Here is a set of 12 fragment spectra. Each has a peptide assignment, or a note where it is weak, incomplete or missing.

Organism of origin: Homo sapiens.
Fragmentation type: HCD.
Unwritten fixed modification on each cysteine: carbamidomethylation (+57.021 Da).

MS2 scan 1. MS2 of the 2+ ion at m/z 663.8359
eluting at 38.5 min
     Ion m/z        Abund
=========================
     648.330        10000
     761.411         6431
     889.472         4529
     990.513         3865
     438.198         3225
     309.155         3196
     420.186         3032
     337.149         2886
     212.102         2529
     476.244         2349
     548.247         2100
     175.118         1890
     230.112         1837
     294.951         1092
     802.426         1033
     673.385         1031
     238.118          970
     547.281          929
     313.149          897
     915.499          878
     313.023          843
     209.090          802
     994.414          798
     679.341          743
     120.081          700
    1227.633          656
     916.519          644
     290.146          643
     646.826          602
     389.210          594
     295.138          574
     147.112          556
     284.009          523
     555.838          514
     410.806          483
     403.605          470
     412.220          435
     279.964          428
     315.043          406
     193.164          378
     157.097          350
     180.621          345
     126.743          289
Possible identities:
1. [Gln->pyro-Glu]-QPGATQITASVDR (0.99)
Ion assignments: y1 175.118 | b2 209.090 | internal TQ-H2O 212.102 | internal TQ 230.112 | a3 238.118 | y2 290.146 | a4 309.155 | b4 337.149 | y3 389.210 | b5-H2O 420.186 | b5 438.198 | y4 476.244 | y5 547.281 | b6-H2O 548.247 | y6 648.330 | b7 679.341 | y7 761.411 | y8 889.472 | y9 990.513

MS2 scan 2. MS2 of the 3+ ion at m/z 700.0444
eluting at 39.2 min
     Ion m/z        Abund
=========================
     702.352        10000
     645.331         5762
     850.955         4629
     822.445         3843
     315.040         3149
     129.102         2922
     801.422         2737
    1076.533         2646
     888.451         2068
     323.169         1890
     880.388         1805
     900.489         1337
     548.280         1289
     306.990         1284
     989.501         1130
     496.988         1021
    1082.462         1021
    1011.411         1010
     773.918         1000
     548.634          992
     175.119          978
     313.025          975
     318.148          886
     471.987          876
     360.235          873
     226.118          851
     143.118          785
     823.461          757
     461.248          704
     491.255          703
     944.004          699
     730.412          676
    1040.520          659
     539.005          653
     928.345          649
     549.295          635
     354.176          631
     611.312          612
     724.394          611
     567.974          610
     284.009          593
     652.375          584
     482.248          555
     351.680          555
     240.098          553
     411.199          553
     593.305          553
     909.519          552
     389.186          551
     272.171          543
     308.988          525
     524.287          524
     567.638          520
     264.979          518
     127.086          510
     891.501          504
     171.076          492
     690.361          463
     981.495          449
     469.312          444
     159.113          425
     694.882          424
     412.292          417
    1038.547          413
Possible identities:
1. GIKIGPQQSISTSVGPSASQR (0.99)
Ion assignments: a2 143.118 | y1 175.119 | internal PQ 226.118 | y6²⁺ 323.169 | y7²⁺ 351.680 | internal PQQ 354.176 | internal GPQQ 411.199 | b4 412.292 | y4 461.248 | b5 469.312 | y5 548.280 | y6 645.331 | y7 702.352 | y8 801.422 | y9 888.451 | b9-H2O 891.501 | b9 909.519 | y10 989.501 | y11 1076.533

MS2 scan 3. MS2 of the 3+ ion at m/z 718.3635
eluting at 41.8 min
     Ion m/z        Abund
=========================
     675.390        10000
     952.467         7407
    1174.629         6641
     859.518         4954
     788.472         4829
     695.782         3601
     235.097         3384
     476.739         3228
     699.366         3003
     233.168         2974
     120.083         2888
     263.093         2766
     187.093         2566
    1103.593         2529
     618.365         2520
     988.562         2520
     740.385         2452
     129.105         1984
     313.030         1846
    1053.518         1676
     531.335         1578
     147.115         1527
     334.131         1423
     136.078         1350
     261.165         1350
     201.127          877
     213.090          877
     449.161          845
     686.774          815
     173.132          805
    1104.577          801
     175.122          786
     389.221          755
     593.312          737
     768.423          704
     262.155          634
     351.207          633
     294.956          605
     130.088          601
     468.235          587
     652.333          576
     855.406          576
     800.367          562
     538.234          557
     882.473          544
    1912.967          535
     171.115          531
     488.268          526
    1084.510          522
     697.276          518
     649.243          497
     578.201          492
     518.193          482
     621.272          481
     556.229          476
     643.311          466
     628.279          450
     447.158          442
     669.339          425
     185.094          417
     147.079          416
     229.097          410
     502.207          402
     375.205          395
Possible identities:
1. [Acetyl]-AFTARKMMADEALGSGLVSR (0.90)
Ion assignments: immonium F 120.083 | y1 175.122 | y2 262.155 | internal MMA 334.131 | internal MMAD 449.161 | y5 531.335 | y6 618.365 | y7 675.390 | y8 788.472 | y9 859.518 | y10 988.562 | y11 1103.593 | y12 1174.629

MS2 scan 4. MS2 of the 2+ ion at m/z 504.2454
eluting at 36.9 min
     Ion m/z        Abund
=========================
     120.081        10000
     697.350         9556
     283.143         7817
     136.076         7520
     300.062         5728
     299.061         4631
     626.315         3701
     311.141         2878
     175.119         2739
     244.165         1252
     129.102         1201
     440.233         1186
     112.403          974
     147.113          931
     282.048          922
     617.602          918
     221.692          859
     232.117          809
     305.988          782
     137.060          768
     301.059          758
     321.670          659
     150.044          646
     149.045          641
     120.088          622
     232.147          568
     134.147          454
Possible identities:
1. FYAWQHR (0.95)
Ion assignments: immonium F 120.081 | immonium Y 136.076 | y1 175.119 | a2 283.143 | b2 311.141 | y3 440.233 | y4 626.315 | y5 697.350

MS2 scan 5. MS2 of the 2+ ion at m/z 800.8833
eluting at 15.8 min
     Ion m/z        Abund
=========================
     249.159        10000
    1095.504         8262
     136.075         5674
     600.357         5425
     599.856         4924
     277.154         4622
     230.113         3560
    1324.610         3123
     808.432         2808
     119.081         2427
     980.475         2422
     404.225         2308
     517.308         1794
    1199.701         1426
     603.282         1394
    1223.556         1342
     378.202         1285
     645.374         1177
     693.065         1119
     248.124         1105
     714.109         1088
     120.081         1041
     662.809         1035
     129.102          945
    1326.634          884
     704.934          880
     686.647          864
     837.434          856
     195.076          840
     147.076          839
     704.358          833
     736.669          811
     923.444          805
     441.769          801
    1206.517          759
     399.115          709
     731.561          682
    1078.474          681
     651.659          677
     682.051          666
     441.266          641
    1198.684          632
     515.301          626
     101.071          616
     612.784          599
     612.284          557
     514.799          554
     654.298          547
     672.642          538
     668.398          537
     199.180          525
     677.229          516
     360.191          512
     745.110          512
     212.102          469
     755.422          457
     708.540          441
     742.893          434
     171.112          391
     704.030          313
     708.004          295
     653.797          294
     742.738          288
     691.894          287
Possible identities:
1. YITQN[Deamidated]GDYQLRTQ (0.99)
Ion assignments: immonium Q 101.071 | immonium Y 136.075 | y1 147.076 | y2-H2O 230.113 | y2 248.124 | a2 249.159 | b2 277.154 | b3-H2O 360.191 | b3 378.202 | y3 404.225 | y4 517.308 | b5-H2O 603.282 | y10²⁺ 612.284 | y10²⁺ M+1 612.784 | y11-NH3²⁺ 654.298 | y11²⁺ 662.809 | y6 808.432 | y8 980.475 | y9-NH3 1078.474 | y9 1095.504 | y10 1223.556 | y11 1324.610

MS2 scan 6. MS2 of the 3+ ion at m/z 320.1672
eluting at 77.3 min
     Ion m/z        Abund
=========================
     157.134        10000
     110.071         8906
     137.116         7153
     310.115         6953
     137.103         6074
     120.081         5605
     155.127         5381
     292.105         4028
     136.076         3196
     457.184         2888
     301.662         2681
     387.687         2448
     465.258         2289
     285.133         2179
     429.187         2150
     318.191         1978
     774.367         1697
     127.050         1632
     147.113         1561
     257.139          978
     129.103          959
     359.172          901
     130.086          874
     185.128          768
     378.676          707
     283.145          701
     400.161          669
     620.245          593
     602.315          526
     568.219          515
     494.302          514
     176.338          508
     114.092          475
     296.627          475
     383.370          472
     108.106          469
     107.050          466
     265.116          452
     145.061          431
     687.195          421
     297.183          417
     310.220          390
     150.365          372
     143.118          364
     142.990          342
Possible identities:
1. LASTEFYK (0.70)
2. another sequence or form (0.30)
Ion assignments: immonium F 120.081 | y1-H2O 129.103 | y1-NH3 130.086 | immonium Y 136.076 | y1 147.113 | a2 157.134 | b2 185.128 | y4-NH3²⁺ 285.133 | y6-H2O²⁺ 378.676 | y6²⁺ 387.687 | y6 774.367

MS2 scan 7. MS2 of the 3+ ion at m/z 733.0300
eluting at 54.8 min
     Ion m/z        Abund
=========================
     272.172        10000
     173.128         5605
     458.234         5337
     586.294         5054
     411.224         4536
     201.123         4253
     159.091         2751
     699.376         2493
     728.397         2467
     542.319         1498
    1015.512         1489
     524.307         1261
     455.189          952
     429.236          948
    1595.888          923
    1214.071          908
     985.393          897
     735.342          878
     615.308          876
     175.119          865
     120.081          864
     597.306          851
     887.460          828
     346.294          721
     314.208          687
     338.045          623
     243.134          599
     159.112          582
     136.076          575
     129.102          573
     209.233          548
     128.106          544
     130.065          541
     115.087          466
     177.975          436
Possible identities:
1. SLIDLWPGNGEGASTLQGEPR (0.99)
Ion assignments: immonium W 159.091 | a2 173.128 | y1 175.119 | b2 201.123 | y2 272.172 | b3 314.208 | b4-H2O 411.224 | b4 429.236 | internal PGNGE 455.189 | y4 458.234 | b5-H2O 524.307 | b5 542.319 | y5 586.294 | y6 699.376 | b6 728.397 | y8 887.460 | y10 1015.512

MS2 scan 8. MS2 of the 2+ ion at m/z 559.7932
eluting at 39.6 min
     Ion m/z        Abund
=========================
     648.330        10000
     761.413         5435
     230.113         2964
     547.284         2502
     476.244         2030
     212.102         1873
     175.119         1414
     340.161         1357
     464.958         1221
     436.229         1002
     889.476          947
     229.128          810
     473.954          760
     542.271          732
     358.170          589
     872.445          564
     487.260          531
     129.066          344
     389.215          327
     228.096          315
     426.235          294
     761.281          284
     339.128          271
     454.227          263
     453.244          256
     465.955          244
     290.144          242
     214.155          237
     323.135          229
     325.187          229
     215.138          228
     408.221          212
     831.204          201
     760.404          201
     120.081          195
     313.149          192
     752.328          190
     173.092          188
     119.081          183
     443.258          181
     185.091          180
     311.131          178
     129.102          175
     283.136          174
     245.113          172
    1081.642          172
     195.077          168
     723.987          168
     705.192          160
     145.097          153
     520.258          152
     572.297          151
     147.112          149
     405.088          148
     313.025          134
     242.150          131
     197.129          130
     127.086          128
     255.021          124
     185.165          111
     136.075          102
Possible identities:
1. GATQITASVDR (0.99)
Ion assignments: b2 129.066 | internal AT-CO 145.097 | internal AT 173.092 | y1 175.119 | internal IT-H2O 197.129 | b3-H2O 212.102 | internal QI-CO 214.155 | internal IT 215.138 | b3 230.113 | internal QI 242.150 | y2 290.144 | b4-H2O 340.161 | b4 358.170 | y3 389.215 | y8-H2O²⁺ 436.229 | b5-H2O 453.244 | b5-NH3 454.227 | y4 476.244 | y5 547.284 | b6 572.297 | y6 648.330 | y7 761.413 | y8-NH3 872.445 | y8 889.476

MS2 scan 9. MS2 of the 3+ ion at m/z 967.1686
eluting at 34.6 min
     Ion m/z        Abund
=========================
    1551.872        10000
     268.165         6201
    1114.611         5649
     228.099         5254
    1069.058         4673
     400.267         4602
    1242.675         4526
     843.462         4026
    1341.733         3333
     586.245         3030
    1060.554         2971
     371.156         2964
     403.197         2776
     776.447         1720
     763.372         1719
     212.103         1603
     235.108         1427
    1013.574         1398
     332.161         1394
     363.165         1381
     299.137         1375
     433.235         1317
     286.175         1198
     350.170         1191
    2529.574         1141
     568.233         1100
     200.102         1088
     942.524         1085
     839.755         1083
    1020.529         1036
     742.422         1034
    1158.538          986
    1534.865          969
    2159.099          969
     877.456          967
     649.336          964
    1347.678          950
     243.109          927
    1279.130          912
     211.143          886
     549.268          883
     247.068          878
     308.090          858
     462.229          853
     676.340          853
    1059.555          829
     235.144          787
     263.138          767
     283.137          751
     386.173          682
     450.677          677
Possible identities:
1. VSVYAQNPSGESQPLVQTAVTNIDRPK as its M+1 isotope (0.80)
2. VSVYAQN[Deamidated]PSGESQPLVQTAVTNIDRPK (0.05)
3. another sequence or form (0.15)
Ion assignments, taking the likeliest candidate: internal AQ 200.102 | internal PL 211.143 | internal NP 212.103 | internal VY-CO 235.144 | internal QN 243.109 | internal VY 263.138 | b3-H2O 268.165 | b3 286.175 | internal SVY-H2O 332.161 | internal SVY 350.170 | internal YAQ 363.165 | internal PSGE 371.156 | y3 400.267 | internal VYAQ 462.229 | internal PSGESQ 586.245 | y6 742.422 | y14²⁺ 776.447 | y7 843.462 | y8 942.524 | y9 1013.574 | y19²⁺ 1020.529 | y20-NH3²⁺ 1060.554 | y20²⁺ 1069.058 | y10 1114.611 | y11 1242.675 | y12 1341.733 | y25-H2O²⁺ 1347.678 | y14-NH3 1534.865 | y14 1551.872

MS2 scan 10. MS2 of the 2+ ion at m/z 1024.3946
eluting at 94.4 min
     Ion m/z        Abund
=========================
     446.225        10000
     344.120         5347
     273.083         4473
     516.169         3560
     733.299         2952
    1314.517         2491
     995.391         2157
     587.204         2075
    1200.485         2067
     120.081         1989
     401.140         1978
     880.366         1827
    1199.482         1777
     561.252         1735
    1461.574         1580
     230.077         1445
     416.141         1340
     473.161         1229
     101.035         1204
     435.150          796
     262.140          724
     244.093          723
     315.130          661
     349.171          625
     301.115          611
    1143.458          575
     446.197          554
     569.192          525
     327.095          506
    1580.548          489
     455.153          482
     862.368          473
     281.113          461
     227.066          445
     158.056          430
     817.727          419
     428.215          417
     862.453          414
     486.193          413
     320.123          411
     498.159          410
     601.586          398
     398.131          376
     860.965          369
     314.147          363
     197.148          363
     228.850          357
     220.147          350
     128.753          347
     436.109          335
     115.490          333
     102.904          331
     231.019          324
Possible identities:
1. [Carbamyl]-GGDAGDAFDGFDFGDDPSDK (0.99)
Ion assignments: b1 101.035 | immonium F 120.081 | b2 158.056 | internal GDA 244.093 | y2 262.140 | b3 273.083 | internal GDAG 301.115 | internal AGDA 315.130 | internal FDG 320.123 | b4 344.120 | y3 349.171 | b5 401.140 | y4-H2O 428.215 | internal DGFD 435.150 | y4 446.225 | b6-H2O 498.159 | b6 516.169 | y5 561.252 | b7-H2O 569.192 | b7 587.204 | y7 733.299 | y8-H2O 862.368 | y8 880.366 | y9 995.391 | y11 1199.482 | y11 M+1 1200.485 | y12 1314.517 | y13 1461.574

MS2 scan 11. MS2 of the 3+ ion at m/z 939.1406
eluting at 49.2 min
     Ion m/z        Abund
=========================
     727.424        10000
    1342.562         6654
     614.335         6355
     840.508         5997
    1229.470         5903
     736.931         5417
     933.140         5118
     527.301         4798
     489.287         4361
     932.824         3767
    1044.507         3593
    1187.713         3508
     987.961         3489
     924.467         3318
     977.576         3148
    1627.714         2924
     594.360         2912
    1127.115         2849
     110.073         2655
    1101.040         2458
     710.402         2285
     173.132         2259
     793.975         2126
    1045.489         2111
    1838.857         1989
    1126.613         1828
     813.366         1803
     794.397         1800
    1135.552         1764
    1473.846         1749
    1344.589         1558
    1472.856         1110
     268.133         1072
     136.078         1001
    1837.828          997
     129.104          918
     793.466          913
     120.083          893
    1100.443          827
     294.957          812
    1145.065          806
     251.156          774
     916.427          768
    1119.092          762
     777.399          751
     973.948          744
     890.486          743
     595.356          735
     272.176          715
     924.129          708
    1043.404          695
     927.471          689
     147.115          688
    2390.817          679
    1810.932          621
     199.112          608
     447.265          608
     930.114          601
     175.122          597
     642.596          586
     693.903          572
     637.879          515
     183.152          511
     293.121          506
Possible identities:
1. EAENEDREAGELPTSPLHLLSPGTPR (0.90)
Ion assignments: immonium H 110.073 | y1 175.122 | y2 272.176 | y9²⁺ 489.287 | y5 527.301 | y11²⁺ 594.360 | y6 614.335 | y12²⁺ 637.879 | y7-NH3 710.402 | y7 727.424 | y14²⁺ 736.931 | y15²⁺ 793.466 | y8 840.508 | p-H2O³⁺ 933.140 | y9 977.576 | b21²⁺ 1145.065 | y11 1187.713 | y14 1472.856 | b17 1838.857

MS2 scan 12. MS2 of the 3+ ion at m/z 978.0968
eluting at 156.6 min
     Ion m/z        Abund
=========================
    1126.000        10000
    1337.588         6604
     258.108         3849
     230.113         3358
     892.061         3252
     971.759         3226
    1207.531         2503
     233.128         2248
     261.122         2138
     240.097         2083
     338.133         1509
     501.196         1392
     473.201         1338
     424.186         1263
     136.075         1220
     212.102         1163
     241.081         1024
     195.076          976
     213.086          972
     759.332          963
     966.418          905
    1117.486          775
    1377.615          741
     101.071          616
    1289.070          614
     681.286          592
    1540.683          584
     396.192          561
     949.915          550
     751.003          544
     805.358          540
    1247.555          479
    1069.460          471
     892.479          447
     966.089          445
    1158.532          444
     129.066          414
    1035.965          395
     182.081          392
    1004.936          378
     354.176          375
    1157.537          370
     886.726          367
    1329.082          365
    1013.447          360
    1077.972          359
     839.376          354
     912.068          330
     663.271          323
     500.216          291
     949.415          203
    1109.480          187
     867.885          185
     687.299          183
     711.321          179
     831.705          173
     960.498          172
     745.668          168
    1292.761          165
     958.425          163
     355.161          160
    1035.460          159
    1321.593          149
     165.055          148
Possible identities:
1. QEPYYPQQYGHYGYNQRPPYGYY as its M+1 isotope (0.90)
Ion assignments: a1 101.071 | immonium Y 136.075 | y1 182.081 | a2 230.113 | internal PY-CO 233.128 | b2-H2O 240.097 | b2-NH3 241.081 | b2 258.108 | internal PY 261.122 | b3-NH3 338.133 | internal PQQ 354.176 | b3 355.161 | internal PYY 424.186 | b4-H2O 500.216 | b4-NH3 501.196 | b5-H2O 663.271 | b5 681.286 | b11-H2O²⁺ 687.299 | internal PQQYGH 711.321 | y6 759.332 | y13²⁺ 839.376 | y14²⁺ 867.885 | y21³⁺ 892.061 | y15²⁺ 949.415 | y15²⁺ M+1 949.915 | p-H2O³⁺ 971.759 | y16-NH3²⁺ 1004.936 | y16²⁺ 1013.447 | b17-H2O²⁺ 1077.972 | y18-NH3²⁺ 1117.486 | y18²⁺ 1126.000 | y9 1157.537 | y9 M+1 1158.532 | y19²⁺ 1207.531 | y20²⁺ 1289.070 | y21-NH3²⁺ 1329.082 | y21²⁺ 1337.588 | y11 1377.615 | y12 1540.683